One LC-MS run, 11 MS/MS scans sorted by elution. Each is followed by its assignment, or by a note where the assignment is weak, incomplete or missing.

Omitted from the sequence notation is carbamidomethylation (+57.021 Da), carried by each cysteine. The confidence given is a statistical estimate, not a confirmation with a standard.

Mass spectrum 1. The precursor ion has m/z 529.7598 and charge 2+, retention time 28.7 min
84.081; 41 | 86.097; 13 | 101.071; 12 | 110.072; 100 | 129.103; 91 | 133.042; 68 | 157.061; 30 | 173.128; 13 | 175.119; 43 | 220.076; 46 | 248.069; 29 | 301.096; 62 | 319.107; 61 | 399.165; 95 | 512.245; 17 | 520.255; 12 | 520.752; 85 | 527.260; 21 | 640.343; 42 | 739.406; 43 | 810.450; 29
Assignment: CSAVIKHQD via the M+1 peak - high
Identified fragments:
84.081; 41 <Imm-K-17> | 86.097; 13 <Imm-L/I> | 101.071; 12 <Imm-Q> | 110.072; 100 <Imm-H> | 129.103; 91 <unassigned> | 133.042; 68 <a1> | 157.061; 30 <unassigned> | 173.128; 13 <unassigned> | 175.119; 43 <unassigned> | 220.076; 46 <a2> | 248.069; 29 <b2> | 301.096; 62 <b3-18> | 319.107; 61 <b3> | 399.165; 95 <y3> | 512.245; 17 <unassigned> | 520.255; 12 <precursor-18^2+> | 520.752; 85 <precursor-17^2+> | 527.260; 21 <y4> | 640.343; 42 <y5> | 739.406; 43 <y6> | 810.450; 29 <y7>

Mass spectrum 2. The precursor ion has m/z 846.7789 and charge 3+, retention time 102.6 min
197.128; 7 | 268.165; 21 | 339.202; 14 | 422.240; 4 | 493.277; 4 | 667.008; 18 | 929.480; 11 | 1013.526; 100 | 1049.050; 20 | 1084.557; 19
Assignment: TAPVAAPAPASTFTSQAQTRPAAPAR via the M+2 peak - low
Identified fragments:
197.128; 7 <int. PV> | 268.165; 21 <int. APV> | 339.202; 14 <int. APVA> | 422.240; 4 <b5-18> | 493.277; 4 <b6-18> | 667.008; 18 <unassigned> | 929.480; 11 <y18^2+> | 1013.526; 100 <y20^2+> | 1049.050; 20 <y21^2+> | 1084.557; 19 <y22^2+>

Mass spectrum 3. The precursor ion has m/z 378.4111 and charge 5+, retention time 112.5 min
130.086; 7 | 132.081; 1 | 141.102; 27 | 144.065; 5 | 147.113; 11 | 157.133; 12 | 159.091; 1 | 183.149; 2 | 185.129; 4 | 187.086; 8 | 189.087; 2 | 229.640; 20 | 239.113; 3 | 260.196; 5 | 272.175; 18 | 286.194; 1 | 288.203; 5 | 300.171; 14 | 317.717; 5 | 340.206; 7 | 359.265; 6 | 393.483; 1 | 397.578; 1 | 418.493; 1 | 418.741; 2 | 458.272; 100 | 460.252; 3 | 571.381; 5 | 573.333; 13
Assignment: DTTHLEGKELEFKVIK via the M+1 peak - fairly high
Identified fragments:
130.086; 7 <y1-17> | 132.081; 1 <unassigned> | 141.102; 27 <unassigned> | 144.065; 5 <unassigned> | 147.113; 11 <y1> | 157.133; 12 <unassigned> | 159.091; 1 <unassigned> | 183.149; 2 <unassigned> | 185.129; 4 <unassigned> | 187.086; 8 <unassigned> | 189.087; 2 <a2> | 229.640; 20 <unassigned> | 239.113; 3 <unassigned> | 260.196; 5 <y2> | 272.175; 18 <unassigned> | 286.194; 1 <unassigned> | 288.203; 5 <unassigned> | 300.171; 14 <unassigned> | 317.717; 5 <y5^2+> | 340.206; 7 <unassigned> | 359.265; 6 <y3> | 393.483; 1 <unassigned> | 397.578; 1 <y10^3+> | 418.493; 1 <unassigned> | 418.741; 2 <unassigned> | 458.272; 100 <unassigned> | 460.252; 3 <unassigned> | 571.381; 5 <unassigned> | 573.333; 13 <unassigned>

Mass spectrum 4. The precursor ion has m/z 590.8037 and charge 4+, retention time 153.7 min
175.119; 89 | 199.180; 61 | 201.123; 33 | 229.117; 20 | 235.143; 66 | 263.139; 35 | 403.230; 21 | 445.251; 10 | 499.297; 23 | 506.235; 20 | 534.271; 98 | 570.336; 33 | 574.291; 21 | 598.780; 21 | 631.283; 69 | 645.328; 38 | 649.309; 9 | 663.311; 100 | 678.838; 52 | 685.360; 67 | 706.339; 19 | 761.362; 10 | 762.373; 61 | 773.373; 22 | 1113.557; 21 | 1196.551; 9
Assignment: RIASAADEEGLKDLQVEMIDR via the M+1 peak - high
Identified fragments:
175.119; 89 <y1> | 199.180; 61 <unassigned> | 201.123; 33 <int. DL-28> | 229.117; 20 <int. DL> | 235.143; 66 <unassigned> | 263.139; 35 <unassigned> | 403.230; 21 <y3> | 445.251; 10 <unassigned> | 499.297; 23 <b5> | 506.235; 20 <unassigned> | 534.271; 98 <y4> | 570.336; 33 <b6> | 574.291; 21 <unassigned> | 598.780; 21 <unassigned> | 631.283; 69 <unassigned> | 645.328; 38 <unassigned> | 649.309; 9 <unassigned> | 663.311; 100 <y5> | 678.838; 52 <b13^2+> | 685.360; 67 <b7> | 706.339; 19 <unassigned> | 761.362; 10 <unassigned> | 762.373; 61 <y6> | 773.373; 22 <unassigned> | 1113.557; 21 <b11> | 1196.551; 9 <unassigned>

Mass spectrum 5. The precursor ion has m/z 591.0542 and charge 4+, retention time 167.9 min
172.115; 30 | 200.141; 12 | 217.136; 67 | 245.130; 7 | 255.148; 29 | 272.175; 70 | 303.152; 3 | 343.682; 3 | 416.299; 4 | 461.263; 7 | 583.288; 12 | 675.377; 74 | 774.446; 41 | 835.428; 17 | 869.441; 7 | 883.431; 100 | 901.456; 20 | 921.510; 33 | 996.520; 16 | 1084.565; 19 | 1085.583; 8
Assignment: MLDAKPADGTLYYFVGSDKLR via the M+1 peak - fairly high
Identified fragments:
172.115; 30 <unassigned> | 200.141; 12 <y3-17^2+> | 217.136; 67 <a2> | 245.130; 7 <b2> | 255.148; 29 <unassigned> | 272.175; 70 <unassigned> | 303.152; 3 <unassigned> | 343.682; 3 <unassigned> | 416.299; 4 <y3> | 461.263; 7 <y8^2+> | 583.288; 12 <unassigned> | 675.377; 74 <y6> | 774.446; 41 <y7> | 835.428; 17 <unassigned> | 869.441; 7 <unassigned> | 883.431; 100 <unassigned> | 901.456; 20 <y16^2+> | 921.510; 33 <y8> | 996.520; 16 <unassigned> | 1084.565; 19 <y9> | 1085.583; 8 <unassigned>

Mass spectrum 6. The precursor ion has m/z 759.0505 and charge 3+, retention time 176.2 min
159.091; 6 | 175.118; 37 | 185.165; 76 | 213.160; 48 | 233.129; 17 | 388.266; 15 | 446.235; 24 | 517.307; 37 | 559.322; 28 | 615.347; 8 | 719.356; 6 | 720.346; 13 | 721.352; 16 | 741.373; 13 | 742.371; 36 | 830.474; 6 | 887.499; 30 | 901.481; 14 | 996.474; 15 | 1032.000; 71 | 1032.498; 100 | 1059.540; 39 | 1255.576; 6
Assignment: VLAAFRQDWEGN(+0.98)GGTLLAAER - medium; or VLAAFRQDWEGN(+0.98)GGTIIAAER - very low
Identified fragments (best match):
159.091; 6 <Imm-W> | 175.118; 37 <y1> | 185.165; 76 <a2> | 213.160; 48 <b2> | 233.129; 17 <unassigned> | 388.266; 15 <unassigned> | 446.235; 24 <y4> | 517.307; 37 <unassigned> | 559.322; 28 <y5> | 615.347; 8 <unassigned> | 719.356; 6 <unassigned> | 720.346; 13 <unassigned> | 721.352; 16 <unassigned> | 741.373; 13 <unassigned> | 742.371; 36 <unassigned> | 830.474; 6 <y8> | 887.499; 30 <y9> | 901.481; 14 <b8> | 996.474; 15 <y18^2+> | 1032.000; 71 <y19^2+> | 1032.498; 100 <y19^2+ isotope> | 1059.540; 39 <y11> | 1255.576; 6 <unassigned>

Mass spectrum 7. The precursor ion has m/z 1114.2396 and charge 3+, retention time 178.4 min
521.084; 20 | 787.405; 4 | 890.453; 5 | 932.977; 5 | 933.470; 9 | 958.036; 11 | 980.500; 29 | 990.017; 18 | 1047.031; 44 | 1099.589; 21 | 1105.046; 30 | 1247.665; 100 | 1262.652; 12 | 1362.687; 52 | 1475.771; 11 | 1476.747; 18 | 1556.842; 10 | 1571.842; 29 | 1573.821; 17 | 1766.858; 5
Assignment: LFKEGSEVKEGQQLYQIDPAVYEATLANAK via the M+1 peak - low
Identified fragments:
521.084; 20 <unassigned> | 787.405; 4 <b14^2+> | 890.453; 5 <b8> | 932.977; 5 <b16^2+> | 933.470; 9 <unassigned> | 958.036; 11 <unassigned> | 980.500; 29 <y9> | 990.017; 18 <unassigned> | 1047.031; 44 <b18^2+> | 1099.589; 21 <unassigned> | 1105.046; 30 <unassigned> | 1247.665; 100 <y12> | 1262.652; 12 <unassigned> | 1362.687; 52 <y13> | 1475.771; 11 <y14> | 1476.747; 18 <unassigned> | 1556.842; 10 <unassigned> | 1571.842; 29 <unassigned> | 1573.821; 17 <b14> | 1766.858; 5 <unassigned>

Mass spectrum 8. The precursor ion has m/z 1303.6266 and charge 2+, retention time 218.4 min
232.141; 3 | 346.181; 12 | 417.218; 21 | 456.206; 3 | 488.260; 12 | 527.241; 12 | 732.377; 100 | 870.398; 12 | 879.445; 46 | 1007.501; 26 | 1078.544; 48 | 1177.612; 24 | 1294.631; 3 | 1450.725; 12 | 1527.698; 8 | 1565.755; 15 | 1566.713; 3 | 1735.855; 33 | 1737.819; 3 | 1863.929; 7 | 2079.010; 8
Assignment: TPEQASQQGLDCIVAQFPFAANGR via the M+1 peak - high
Identified fragments:
232.141; 3 <y2> | 346.181; 12 <y3> | 417.218; 21 <y4> | 456.206; 3 <b4> | 488.260; 12 <y5> | 527.241; 12 <b5> | 732.377; 100 <y7> | 870.398; 12 <b8> | 879.445; 46 <y8> | 1007.501; 26 <y9> | 1078.544; 48 <y10> | 1177.612; 24 <y11> | 1294.631; 3 <precursor-17^2+> | 1450.725; 12 <y13> | 1527.698; 8 <b14> | 1565.755; 15 <y14> | 1566.713; 3 <unassigned> | 1735.855; 33 <y16> | 1737.819; 3 <unassigned> | 1863.929; 7 <y17> | 2079.010; 8 <y19>

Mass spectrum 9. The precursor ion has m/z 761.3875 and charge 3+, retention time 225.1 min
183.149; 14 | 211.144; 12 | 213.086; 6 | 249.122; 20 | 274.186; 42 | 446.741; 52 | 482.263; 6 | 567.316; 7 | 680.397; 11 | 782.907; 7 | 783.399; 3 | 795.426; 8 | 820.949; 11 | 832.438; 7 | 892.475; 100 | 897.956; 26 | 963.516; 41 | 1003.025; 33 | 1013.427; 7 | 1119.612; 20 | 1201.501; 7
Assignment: FEPLMVLYLTDRTSPEDVR via the M+1 peak - fairly high
Identified fragments:
183.149; 14 <unassigned> | 211.144; 12 <unassigned> | 213.086; 6 <unassigned> | 249.122; 20 <a2> | 274.186; 42 <y2> | 446.741; 52 <unassigned> | 482.263; 6 <unassigned> | 567.316; 7 <unassigned> | 680.397; 11 <unassigned> | 782.907; 7 <y13^2+> | 783.399; 3 <unassigned> | 795.426; 8 <unassigned> | 820.949; 11 <unassigned> | 832.438; 7 <y14^2+> | 892.475; 100 <unassigned> | 897.956; 26 <y15^2+> | 963.516; 41 <unassigned> | 1003.025; 33 <y17^2+> | 1013.427; 7 <unassigned> | 1119.612; 20 <unassigned> | 1201.501; 7 <unassigned>

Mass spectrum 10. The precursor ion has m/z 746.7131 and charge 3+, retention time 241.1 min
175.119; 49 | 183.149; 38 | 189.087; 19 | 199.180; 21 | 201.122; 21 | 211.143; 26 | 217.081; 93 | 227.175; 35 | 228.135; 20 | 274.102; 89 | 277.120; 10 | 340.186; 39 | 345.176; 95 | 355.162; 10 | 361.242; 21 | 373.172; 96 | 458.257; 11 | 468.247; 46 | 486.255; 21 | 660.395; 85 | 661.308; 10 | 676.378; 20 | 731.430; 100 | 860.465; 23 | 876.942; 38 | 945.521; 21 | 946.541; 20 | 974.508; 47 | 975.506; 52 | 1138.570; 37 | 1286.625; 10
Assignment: SEGVIPLEQFYN(+0.98)EAGELTIK - fairly high
Identified fragments:
175.119; 49 <unassigned> | 183.149; 38 <int. IP-28> | 189.087; 19 <a2> | 199.180; 21 <unassigned> | 201.122; 21 <unassigned> | 211.143; 26 <int. IP> | 217.081; 93 <b2> | 227.175; 35 <unassigned> | 228.135; 20 <unassigned> | 274.102; 89 <b3> | 277.120; 10 <unassigned> | 340.186; 39 <int. PLE> | 345.176; 95 <a4> | 355.162; 10 <b4-18> | 361.242; 21 <y3> | 373.172; 96 <b4> | 458.257; 11 <unassigned> | 468.247; 46 <b5-18> | 486.255; 21 <b5> | 660.395; 85 <y6> | 661.308; 10 <unassigned> | 676.378; 20 <unassigned> | 731.430; 100 <y7> | 860.465; 23 <y8> | 876.942; 38 <y15^2+> | 945.521; 21 <unassigned> | 946.541; 20 <unassigned> | 974.508; 47 <y17-17^2+> | 975.506; 52 <y9> | 1138.570; 37 <y10> | 1286.625; 10 <unassigned>

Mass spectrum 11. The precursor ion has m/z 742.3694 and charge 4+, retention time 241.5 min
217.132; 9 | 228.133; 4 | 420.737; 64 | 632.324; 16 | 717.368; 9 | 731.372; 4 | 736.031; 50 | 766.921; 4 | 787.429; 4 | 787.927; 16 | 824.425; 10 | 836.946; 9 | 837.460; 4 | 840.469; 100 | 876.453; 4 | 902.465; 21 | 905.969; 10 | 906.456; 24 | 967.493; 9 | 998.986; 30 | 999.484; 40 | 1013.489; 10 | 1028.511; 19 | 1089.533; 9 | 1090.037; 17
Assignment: no reliable match

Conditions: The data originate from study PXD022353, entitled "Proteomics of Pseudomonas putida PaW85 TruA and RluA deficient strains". The biological material was derived from Pseudomonas putida KT2440. Conditions of this sample: strain: PaW85 (KT2440 isogenic); material: whole cells; genotype: truA deletion; medium: M9 glucose + casamino acids; time: mid-log phase. The digestion used trypsin. Instrument = LTQ Orbitrap XL.